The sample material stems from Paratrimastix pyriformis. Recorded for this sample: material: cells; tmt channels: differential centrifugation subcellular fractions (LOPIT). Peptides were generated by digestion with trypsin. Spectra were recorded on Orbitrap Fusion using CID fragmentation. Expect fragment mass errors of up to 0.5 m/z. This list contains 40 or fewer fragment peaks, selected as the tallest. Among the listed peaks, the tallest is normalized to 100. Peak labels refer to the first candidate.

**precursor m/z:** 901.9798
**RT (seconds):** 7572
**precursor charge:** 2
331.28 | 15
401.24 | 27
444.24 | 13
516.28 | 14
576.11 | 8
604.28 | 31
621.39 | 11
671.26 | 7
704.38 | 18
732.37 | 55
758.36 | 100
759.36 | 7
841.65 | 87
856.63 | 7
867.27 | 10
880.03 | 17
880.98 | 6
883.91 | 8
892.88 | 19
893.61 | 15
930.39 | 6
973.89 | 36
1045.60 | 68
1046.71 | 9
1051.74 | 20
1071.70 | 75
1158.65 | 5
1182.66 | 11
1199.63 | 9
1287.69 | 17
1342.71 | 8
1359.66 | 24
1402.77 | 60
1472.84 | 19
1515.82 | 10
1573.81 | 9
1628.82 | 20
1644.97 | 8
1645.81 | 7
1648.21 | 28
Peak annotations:
* 401.24 = y(3) +ILR
* 516.28 = y(4) +D
* 758.36 = y(6) +LE
* 1071.70 = y(9) +PTD
* 1199.63 = y(10) +Q
* 1359.66 = y(11) +C[Carbamidomethyl]
* 1472.84 = y(12) +L
* 331.28 = b(1) +[TMT6plex]-T
* 444.24 = b(2) +L
* 604.28 = b(3) +C[Carbamidomethyl]
* 732.37 = b(4) +Q
* 930.39 = b(6) +PT
* 1045.60 = b(7) +D
* 1158.65 = b(8) +L
* 1287.69 = b(9) +E
* 1402.77 = b(10) +D
* 1515.82 = b(11) +I
* 1628.82 = b(12) +L
* 856.63 = y(7)-NH3
* 1182.66 = y(10)-NH3
* 1342.71 = y(11)-NH3
* 671.26 = y(11)-H2O++
* 576.11 = a(3)
* 704.38 = a(4)
* 892.88 = prec-H2O++
* 759.36 = y(6) isotope
* 1046.71 = b(7) isotope
Match: [TMT6plex]-TLC[Carbamidomethyl]QPTDLEDILR
Certainty: very high, 99%
PTMs: a TMT 6/10/11-plex tag on the N-terminus and carbamidomethylation on C3; Molecular formula: C74[13C]4H132N19[15N]O26S; Calculated mass: 1801.9447 Da; Precursor neutral mass: 1801.945 Da